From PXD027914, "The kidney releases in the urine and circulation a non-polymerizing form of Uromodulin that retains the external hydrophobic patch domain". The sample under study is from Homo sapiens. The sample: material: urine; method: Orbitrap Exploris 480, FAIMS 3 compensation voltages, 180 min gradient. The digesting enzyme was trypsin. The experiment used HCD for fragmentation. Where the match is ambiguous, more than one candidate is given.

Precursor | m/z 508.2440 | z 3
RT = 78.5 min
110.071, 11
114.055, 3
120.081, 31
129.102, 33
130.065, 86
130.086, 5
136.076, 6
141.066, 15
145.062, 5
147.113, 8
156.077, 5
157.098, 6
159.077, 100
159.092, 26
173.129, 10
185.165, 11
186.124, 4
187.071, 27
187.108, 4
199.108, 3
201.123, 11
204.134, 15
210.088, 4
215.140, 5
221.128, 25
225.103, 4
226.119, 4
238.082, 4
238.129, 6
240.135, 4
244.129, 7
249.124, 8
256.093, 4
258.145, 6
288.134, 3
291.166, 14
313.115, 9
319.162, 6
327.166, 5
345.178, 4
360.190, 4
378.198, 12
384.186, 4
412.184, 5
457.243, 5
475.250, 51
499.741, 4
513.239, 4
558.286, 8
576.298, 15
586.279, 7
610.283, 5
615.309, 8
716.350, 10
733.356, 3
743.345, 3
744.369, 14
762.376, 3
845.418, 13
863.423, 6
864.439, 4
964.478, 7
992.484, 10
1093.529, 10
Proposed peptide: unknown